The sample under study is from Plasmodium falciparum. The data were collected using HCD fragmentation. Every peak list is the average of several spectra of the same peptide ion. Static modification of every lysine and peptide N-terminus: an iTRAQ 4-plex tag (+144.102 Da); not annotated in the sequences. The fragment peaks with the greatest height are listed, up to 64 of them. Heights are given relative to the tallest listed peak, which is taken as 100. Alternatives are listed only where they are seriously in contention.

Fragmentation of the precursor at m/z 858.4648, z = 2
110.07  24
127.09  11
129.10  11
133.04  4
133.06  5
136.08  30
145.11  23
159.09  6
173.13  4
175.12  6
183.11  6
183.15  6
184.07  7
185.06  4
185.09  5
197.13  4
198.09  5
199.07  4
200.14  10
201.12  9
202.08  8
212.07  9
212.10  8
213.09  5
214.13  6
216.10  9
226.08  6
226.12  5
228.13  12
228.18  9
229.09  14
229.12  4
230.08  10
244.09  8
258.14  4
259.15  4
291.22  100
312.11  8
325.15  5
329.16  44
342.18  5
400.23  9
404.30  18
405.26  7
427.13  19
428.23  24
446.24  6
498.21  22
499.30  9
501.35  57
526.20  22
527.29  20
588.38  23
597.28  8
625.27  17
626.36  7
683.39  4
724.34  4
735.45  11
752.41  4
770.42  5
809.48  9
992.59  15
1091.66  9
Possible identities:
#1 S(ph)DVVVGSIFSPIK	0.99
PTMs: phosphorylation on S1 | Molecular formula: C70[13C]6H127N16[15N]2O24P | Order not fixed by the main ion series: G6-I8
Interpreted peaks: intact tag 145.11, int SI-CO 173.13, int SI-H2O 183.11, int SP 185.09, int SI 201.12, int GSI 258.14, y1 291.22, b1 312.11, b2-H3PO4 329.16, y2 404.30, b2 427.13, b3-H3PO4 428.23, a3 498.21, y3 501.35, b3 526.20, b4-H3PO4 527.29, y4 588.38, a4 597.28, b4 625.27, b5-H3PO4 626.36, b6-H3PO4 683.39, b5 724.34, y5 735.45, b7-H3PO4 770.42, parent-H3PO4 2+ 809.48, y8 992.59, y9 1091.66